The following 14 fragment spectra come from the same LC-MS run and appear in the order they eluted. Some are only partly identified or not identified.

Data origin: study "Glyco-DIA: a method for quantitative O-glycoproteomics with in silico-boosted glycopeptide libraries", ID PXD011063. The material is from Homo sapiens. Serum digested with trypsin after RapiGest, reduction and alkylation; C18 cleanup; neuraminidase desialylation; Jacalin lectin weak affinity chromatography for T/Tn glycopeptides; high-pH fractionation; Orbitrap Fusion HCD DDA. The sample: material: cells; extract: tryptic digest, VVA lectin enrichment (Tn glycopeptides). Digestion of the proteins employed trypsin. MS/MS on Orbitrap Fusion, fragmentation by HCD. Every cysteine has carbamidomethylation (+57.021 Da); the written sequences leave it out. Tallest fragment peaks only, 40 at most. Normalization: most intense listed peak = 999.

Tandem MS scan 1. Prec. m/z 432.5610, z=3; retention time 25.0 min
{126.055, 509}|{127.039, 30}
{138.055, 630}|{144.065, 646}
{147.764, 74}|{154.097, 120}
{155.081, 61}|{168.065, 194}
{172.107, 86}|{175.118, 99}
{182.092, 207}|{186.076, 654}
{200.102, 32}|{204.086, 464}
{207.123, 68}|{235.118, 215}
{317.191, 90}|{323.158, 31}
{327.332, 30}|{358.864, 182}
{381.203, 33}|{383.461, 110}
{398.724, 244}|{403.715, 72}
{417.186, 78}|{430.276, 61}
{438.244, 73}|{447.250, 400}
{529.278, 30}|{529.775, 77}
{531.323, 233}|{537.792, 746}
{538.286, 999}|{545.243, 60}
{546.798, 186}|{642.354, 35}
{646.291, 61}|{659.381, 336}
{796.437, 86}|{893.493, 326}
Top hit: QAPHQT(O-HexNAc1)LAAR, good, 90%
Modifications: O-linked sugar of composition HexNAc1 on T6; Elemental formula: C54H90N18O19; Matched intensity: 65%; Backbone bonds with an ion: 7 of 9; From protein: Lysosome-associated membrane glycoprotein 3 (LAMP3, Q9UQV4)
Peak assignments: y1 at 175.118 | y3 at 317.191 | y4 at 430.276 | y5 at 531.323 | y6 at 659.381 | y7 at 796.437 | y7(2+) at 398.724 | y8 at 893.493 | y8(2+) at 447.250 | b2 at 200.102 | y6-17 at 642.354 | y8-18(2+) at 438.244 | b2-18 at 182.092 | b4-17 at 417.186 | b5-17 at 545.243 | b6-17 at 646.291 | b6-18(2+) at 323.158 | a2 at 172.107 | HexNAc fragment at 138.055 | HexNAc fragment at 144.065 | HexNAc-2H2O at 168.065 | HexNAc-H2O at 186.076 | HexNAc at 204.086 | Y0(2+) at 546.798 | int PH-28 at 207.123 | int PH at 235.118

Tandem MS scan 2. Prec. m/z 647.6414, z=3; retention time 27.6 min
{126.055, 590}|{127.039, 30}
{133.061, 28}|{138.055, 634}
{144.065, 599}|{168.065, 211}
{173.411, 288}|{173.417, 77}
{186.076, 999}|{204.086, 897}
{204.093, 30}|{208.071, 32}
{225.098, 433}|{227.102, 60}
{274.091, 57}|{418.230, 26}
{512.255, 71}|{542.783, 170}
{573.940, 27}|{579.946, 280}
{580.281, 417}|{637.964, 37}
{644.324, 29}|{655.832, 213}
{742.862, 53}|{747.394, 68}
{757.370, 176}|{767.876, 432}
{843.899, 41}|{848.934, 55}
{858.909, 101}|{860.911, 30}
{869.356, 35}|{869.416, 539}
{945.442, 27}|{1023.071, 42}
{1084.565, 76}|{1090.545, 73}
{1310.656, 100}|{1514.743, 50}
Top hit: unidentified

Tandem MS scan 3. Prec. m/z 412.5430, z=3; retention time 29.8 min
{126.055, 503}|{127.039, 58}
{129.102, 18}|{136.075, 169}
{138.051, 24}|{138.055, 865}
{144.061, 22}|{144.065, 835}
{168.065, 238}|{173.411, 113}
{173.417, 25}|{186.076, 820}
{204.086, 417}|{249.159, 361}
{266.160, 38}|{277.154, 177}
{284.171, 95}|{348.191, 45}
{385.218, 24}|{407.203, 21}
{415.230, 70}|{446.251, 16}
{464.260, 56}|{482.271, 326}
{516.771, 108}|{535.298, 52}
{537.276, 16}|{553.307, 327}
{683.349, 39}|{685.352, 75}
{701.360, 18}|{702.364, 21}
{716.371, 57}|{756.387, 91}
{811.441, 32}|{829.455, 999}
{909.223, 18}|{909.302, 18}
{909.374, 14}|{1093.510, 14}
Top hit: LYAPT(O-HexNAc2)HK, good, 90%
Modifications: O-linked sugar of composition HexNAc2 on T5; Elemental formula: C55H86N12O20; Matched intensity: 85%; Backbone bonds with an ion: 6 of 6; From protein: Golgi integral membrane protein 4 (GOLIM4, O00461)
Peak assignments: y2 at 284.171 | y3 at 385.218 | y4 at 482.271 | y5 at 553.307 | y6 at 716.371 | b2 at 277.154 | b3 at 348.191 | b6 at 683.349 | y1-18 at 129.102 | y2-18 at 266.160 | y4-18 at 464.260 | y5-18 at 535.298 | a2 at 249.159 | HexNAc fragment at 138.055 | HexNAc fragment at 144.065 | HexNAc-2H2O at 168.065 | HexNAc-H2O at 186.076 | HexNAc at 204.086 | Y0(2+) at 415.230 | Y1(2+) at 516.771 | Y0 at 829.455 | int APTH at 407.203 | immonium Y at 136.075

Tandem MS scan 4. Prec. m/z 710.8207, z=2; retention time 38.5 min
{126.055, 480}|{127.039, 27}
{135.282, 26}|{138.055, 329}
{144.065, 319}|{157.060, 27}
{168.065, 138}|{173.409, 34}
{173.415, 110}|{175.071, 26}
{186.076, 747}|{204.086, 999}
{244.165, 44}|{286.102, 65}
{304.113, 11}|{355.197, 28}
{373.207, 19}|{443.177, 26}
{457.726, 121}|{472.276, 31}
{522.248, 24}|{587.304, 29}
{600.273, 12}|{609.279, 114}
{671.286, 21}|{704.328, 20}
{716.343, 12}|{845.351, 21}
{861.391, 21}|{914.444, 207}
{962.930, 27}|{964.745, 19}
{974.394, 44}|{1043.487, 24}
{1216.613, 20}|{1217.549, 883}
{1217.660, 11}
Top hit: SSEPTEDVEPK, carrying O-linked sugar of composition HexNAc1 (+203.079 Da) at an undetermined site, good, 90%
Peak assignments: y2 at 244.165 | y3 at 373.207 | y4 at 472.276 | y5 at 587.304 | y6 at 716.343 | y8 at 914.444 | y8(2+) at 457.726 | y9 at 1043.487 | y9(2+) at 522.248 | b2 at 175.071 | b3 at 304.113 | b8 at 845.351 | b9 at 974.394 | y3-18 at 355.197 | b2-18 at 157.060 | b3-18 at 286.102 | HexNAc fragment at 138.055 | HexNAc fragment at 144.065 | HexNAc-2H2O at 168.065 | HexNAc-H2O at 186.076 | HexNAc at 204.086 | Y0(2+) at 609.279 | Y0 at 1217.549 | int PTED at 443.177 | int PTEDVE at 671.286

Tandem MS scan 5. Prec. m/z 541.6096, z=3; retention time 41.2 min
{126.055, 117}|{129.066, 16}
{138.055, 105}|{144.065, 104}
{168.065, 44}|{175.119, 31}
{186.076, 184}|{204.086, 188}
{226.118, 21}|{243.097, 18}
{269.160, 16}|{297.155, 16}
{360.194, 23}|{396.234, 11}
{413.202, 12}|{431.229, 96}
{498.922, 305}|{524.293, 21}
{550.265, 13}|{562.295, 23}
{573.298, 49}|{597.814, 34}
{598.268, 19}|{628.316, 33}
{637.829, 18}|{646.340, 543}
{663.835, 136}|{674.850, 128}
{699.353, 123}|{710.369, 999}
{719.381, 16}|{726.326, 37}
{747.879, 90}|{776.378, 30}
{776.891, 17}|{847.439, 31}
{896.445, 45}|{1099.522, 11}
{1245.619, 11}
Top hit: AGPAARPPEPT(O-HexNAc1)AER, good, 90%
Modifications: O-linked sugar of composition HexNAc1 on T11; Elemental formula: C68H111N21O25; Matched intensity: 73%; Backbone bonds with an ion: 7 of 13; From protein: Erythroferrone (ERFE, Q4G0M1)
Peak assignments: y1 at 175.119 | y5 at 573.298 | y8 at 896.445 | y10(2+) at 562.295 | y11(2+) at 597.814 | y12(2+) at 646.340 | y12(3+) at 431.229 | y13(2+) at 674.850 | b2 at 129.066 | b3 at 226.118 | b4 at 297.155 | b6 at 524.293 | b9 at 847.439 | b13 at 1245.619 | y12-17(2+) at 637.829 | a4 at 269.160 | HexNAc fragment at 138.055 | HexNAc fragment at 144.065 | HexNAc-2H2O at 168.065 | HexNAc-H2O at 186.076 | HexNAc at 204.086 | Y0(2+) at 710.369 | int PAAR at 396.234

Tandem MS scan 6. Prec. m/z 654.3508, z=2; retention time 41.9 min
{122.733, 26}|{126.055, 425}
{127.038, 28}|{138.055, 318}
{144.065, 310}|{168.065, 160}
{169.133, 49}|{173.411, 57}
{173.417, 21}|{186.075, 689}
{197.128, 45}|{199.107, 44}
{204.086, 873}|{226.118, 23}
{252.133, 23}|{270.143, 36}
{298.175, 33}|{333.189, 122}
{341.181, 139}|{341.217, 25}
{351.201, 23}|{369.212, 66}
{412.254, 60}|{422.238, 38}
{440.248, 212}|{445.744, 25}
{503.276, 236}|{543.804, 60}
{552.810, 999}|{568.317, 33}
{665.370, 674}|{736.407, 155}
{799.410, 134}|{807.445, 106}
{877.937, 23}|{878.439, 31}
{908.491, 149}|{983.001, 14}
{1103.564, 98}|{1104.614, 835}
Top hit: VPT(O-HexNAc1)AAPPAQPR, good, 90%
Modifications: O-linked sugar of composition HexNAc1 on T3; Elemental formula: C57H94N16O19; Matched intensity: 88%; Backbone bonds with an ion: 6 of 10; From protein: Alpha-1,3-mannosyl-glycoprotein 2-beta-N-acetylglucosaminyltransferase (MGAT1, P26572)
Peak assignments: y5 at 568.317 | y6 at 665.370 | y6(2+) at 333.189 | y7 at 736.407 | y8 at 807.445 | y9 at 908.491 | y10(2+) at 503.276 | b2 at 197.128 | b3 at 298.175 | b4 at 369.212 | b5 at 440.248 | y9-18(2+) at 445.744 | b4-18 at 351.201 | b5-18 at 422.238 | a2 at 169.133 | a4 at 341.217 | a5 at 412.254 | HexNAc fragment at 138.055 | HexNAc fragment at 144.065 | HexNAc-2H2O at 168.065 | HexNAc-H2O at 186.075 | HexNAc at 204.086 | Y0(2+) at 552.810 | Y0 at 1104.614 | int PT at 199.107 | int QP at 226.118 | int PTA-18 at 252.133 | int PTA at 270.143 | int PTAA at 341.181

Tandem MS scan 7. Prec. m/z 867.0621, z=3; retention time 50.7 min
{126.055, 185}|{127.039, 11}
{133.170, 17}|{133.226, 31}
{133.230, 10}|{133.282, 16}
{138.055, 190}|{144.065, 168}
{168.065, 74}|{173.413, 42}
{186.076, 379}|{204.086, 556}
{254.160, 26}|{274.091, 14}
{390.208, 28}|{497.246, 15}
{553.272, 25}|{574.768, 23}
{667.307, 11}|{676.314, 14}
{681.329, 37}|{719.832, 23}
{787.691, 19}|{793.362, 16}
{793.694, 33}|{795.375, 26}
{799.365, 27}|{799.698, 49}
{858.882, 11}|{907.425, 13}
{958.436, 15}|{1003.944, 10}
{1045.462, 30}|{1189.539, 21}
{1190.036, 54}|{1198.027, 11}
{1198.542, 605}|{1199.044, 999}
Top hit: RPGGEPSPEGTTGQSYNQYSQR + O-linked sugar of composition HexNAc1 (+203.079 Da) (site open), good, 90%
Peak assignments: y3 at 390.208 | y4 at 553.272 | y6 at 795.375 | y7 at 958.436 | y8 at 1045.462 | b2 at 254.160 | b5 at 497.246 | b7 at 681.329 | b9 at 907.425 | b14(2+) at 676.314 | b15(2+) at 719.832 | b19(2+) at 1003.944 | b12-18(2+) at 574.768 | b14-18(2+) at 667.307 | HexNAc fragment at 138.055 | HexNAc fragment at 144.065 | HexNAc-2H2O at 168.065 | HexNAc-H2O at 186.076 | HexNAc at 204.086 | Y0(3+) at 799.365 | Y0(2+) at 1198.542 | Y0(3+) M+1 at 799.698 | Y0(2+) M+1 at 1199.044

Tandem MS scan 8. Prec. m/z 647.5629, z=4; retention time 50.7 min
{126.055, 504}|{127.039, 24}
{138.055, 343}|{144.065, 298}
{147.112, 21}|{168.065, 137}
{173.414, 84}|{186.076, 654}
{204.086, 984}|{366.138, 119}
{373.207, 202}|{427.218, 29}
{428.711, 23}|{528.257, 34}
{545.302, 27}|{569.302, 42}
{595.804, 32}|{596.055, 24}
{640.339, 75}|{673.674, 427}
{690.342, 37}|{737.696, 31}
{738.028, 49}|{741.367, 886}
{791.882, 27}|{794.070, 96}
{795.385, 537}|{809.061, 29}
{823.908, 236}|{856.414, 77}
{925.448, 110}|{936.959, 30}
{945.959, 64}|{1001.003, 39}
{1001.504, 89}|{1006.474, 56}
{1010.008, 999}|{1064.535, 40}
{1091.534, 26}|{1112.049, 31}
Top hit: unassigned

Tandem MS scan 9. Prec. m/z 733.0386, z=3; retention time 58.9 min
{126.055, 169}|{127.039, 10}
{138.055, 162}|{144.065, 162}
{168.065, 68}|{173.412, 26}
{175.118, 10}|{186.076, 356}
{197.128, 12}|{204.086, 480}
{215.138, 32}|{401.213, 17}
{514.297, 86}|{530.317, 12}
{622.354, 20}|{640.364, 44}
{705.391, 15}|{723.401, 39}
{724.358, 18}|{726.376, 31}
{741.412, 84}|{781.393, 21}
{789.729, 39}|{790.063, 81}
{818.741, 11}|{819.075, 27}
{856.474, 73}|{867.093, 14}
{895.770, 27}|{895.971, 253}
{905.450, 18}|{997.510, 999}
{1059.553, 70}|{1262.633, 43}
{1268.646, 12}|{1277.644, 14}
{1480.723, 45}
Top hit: unknown

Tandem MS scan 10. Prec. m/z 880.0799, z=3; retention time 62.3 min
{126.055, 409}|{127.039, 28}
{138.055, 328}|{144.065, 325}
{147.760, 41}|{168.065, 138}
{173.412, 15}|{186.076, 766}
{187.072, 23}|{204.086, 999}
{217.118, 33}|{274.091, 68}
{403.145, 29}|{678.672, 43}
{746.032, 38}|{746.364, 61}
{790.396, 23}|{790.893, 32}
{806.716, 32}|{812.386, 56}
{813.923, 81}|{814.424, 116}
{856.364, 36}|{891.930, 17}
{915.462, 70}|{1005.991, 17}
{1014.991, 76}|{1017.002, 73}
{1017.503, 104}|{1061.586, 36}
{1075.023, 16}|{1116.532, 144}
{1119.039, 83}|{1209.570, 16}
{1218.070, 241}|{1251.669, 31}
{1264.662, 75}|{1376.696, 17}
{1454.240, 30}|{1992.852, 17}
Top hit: not identified

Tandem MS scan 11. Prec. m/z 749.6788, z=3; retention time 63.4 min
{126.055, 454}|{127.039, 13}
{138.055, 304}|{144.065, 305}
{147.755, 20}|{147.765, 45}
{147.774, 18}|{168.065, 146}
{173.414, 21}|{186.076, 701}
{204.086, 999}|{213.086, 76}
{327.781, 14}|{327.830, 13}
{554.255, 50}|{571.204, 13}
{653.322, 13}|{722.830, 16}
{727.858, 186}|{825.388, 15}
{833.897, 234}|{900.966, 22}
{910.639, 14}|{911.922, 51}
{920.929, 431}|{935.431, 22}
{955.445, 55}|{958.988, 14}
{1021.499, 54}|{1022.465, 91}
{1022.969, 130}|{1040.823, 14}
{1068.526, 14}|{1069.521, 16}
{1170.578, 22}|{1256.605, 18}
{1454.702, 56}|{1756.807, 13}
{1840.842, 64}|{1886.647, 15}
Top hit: SSPDPTSTLSNTVSYER with O-linked sugar of composition HexNAc2 (+406.159 Da) (unlocalised), good, 90%
Peak assignments: y4 at 554.255 | y5 at 653.322 | y8 at 955.445 | y9 at 1068.526 | y11 at 1256.605 | y13 at 1454.702 | y13(2+) at 727.858 | y15(2+) at 833.897 | y15-17(2+) at 825.388 | HexNAc fragment at 138.055 | HexNAc fragment at 144.065 | HexNAc-2H2O at 168.065 | HexNAc-H2O at 186.076 | HexNAc at 204.086 | Y0(2+) at 920.929 | Y1(2+) at 1022.465 | Y0 at 1840.842 | int PD at 213.086 | Y1(2+) M+1 at 1022.969 | y9 M+1 at 1069.521

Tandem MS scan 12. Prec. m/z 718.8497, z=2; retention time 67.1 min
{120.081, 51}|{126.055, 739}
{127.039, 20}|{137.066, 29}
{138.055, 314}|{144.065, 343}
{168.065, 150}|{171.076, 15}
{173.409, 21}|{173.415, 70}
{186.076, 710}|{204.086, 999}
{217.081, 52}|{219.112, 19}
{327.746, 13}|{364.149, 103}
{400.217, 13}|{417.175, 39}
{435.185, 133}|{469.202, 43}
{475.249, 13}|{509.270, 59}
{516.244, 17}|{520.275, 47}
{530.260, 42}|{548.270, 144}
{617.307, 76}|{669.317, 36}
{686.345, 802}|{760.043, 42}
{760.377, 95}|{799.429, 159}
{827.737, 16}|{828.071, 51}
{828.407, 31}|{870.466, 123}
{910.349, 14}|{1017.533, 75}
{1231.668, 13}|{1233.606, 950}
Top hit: T(O-HexNAc1)DFALPNQEAK, good, 90%
Modifications: O-linked sugar of composition HexNAc1 on T1; Elemental formula: C62H97N15O24; Matched intensity: 82%; Backbone bonds with an ion: 5 of 10; From protein: Volume-regulated anion channel subunit LRRC8D (LRRC8D, Q7L1W4)
Peak assignments: y4 at 475.249 | y6 at 686.345 | y7 at 799.429 | y7(2+) at 400.217 | y8 at 870.466 | y9 at 1017.533 | y9(2+) at 509.270 | b2 at 217.081 | b3 at 364.149 | b4 at 435.185 | b5 at 548.270 | y6-17 at 669.317 | b4-18 at 417.175 | b5-18 at 530.260 | a5 at 520.275 | HexNAc fragment at 138.055 | HexNAc fragment at 144.065 | HexNAc-2H2O at 168.065 | HexNAc-H2O at 186.076 | HexNAc at 204.086 | Y0(2+) at 617.307 | Y0 at 1233.606 | int FA at 219.112 | int PNQE at 469.202 | immonium F at 120.081

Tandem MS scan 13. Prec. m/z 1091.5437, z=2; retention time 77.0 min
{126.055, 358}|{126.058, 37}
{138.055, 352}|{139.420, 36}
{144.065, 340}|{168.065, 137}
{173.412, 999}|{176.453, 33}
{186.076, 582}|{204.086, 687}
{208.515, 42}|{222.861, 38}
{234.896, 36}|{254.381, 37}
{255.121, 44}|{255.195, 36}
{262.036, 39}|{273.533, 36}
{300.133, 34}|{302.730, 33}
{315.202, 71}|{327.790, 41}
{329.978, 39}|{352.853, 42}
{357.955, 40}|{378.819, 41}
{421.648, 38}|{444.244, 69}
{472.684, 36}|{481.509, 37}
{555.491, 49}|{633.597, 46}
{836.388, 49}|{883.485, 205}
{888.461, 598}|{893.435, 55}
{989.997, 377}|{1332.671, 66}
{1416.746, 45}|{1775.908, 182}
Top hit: no reliable match

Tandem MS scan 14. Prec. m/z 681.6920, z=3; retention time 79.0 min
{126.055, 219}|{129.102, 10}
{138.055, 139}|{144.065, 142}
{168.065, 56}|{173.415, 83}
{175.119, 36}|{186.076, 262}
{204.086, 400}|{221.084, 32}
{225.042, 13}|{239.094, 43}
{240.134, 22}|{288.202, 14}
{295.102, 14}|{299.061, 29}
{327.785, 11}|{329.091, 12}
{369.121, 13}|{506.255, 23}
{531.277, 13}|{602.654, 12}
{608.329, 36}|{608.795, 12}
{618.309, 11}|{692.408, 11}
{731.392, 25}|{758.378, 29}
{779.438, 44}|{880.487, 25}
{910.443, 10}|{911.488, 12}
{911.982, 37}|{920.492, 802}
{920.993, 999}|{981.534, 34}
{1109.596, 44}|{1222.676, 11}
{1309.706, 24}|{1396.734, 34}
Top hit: KESVSSLQTTSQYLIR plus O-linked sugar of composition HexNAc1 (+203.079 Da), site not determined, good, 90%
Peak assignments: y1 at 175.119 | y2 at 288.202 | y5 at 692.408 | y6 at 779.438 | y7 at 880.487 | y8 at 981.534 | y9 at 1109.596 | y10 at 1222.676 | y11 at 1309.706 | y12 at 1396.734 | b5 at 531.277 | b6 at 618.309 | b7 at 731.392 | b2-18 at 240.134 | HexNAc fragment at 138.055 | HexNAc fragment at 144.065 | HexNAc-2H2O at 168.065 | HexNAc-H2O at 186.076 | HexNAc at 204.086 | Y0(2+) at 920.492 | Y0(2+) M+1 at 920.993